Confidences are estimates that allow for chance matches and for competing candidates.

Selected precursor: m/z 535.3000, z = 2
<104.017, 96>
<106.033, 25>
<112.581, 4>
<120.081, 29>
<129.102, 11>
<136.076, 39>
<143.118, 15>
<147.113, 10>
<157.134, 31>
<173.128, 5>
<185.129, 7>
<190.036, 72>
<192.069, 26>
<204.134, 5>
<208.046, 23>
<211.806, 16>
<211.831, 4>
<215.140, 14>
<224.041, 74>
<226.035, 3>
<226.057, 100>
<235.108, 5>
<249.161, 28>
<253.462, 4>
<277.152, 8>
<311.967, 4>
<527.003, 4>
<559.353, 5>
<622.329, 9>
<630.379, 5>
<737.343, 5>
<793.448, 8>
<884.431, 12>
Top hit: no confident match
Precursor neutral mass: 1068.585 Da

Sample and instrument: Species: Bacillus subtilis subsp. subtilis str. 168. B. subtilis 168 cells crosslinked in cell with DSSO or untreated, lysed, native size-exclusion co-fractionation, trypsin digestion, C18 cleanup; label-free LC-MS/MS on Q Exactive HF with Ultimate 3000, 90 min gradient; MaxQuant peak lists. Conditions of this sample: strain: 168. Enzymatic digestion was performed using trypsin.